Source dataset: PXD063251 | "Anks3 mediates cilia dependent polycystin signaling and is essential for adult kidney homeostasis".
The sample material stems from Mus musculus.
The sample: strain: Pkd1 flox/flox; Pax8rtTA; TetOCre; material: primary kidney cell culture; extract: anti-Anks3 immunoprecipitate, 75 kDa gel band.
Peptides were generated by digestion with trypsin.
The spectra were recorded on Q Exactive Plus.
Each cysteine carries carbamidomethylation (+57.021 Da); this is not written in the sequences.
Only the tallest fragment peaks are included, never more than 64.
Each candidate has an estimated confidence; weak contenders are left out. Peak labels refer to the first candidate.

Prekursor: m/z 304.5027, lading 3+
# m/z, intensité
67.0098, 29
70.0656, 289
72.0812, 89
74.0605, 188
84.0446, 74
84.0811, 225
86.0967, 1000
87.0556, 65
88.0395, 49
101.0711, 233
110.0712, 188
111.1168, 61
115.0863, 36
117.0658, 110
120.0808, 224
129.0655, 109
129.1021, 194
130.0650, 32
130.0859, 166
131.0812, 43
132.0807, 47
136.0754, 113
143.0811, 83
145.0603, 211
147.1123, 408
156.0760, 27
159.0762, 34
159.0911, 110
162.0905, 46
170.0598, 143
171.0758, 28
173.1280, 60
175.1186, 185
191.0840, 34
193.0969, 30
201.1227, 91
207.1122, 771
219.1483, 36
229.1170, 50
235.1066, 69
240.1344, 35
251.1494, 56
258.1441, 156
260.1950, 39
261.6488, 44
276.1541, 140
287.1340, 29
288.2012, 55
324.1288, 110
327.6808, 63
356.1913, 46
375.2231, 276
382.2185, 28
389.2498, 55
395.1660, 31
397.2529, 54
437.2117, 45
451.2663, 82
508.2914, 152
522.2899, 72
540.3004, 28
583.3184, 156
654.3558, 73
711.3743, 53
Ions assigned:
147.1123 y1 +K
74.0605 y1²⁺
260.1950 y2 +L
397.2529 y3 +H
583.3184 y5 +GE
654.3558 y6 +A
327.6808 y6²⁺
711.3743 y7 +G
356.1913 y7²⁺
201.1227 b2 +LS
258.1441 b3 +G
129.1021 y1-H2O
130.0859 y1-NH3
508.2914 y4-H2O
240.1344 b3-H2O
173.1280 a2
324.1288 GEH internal
395.1660 AGEH internal
437.2117 GEHL internal
84.0446 imm E-H2O
84.0811 imm K-NH3
86.0967 imm L/I
110.0712 imm H
Sequences that fit:
  LSGAGEHLK	very strong
Formula: C39H66N12O13
Calculated monoisotopic mass: 910.4872 Da
Precursor mass error: -1.1 ppm
Intensity explained: 46%
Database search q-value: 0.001
Neutral mass: 910.486 Da
Specificity: one end was not made by the enzyme
Order taken from the database: L1-S2, G5-E6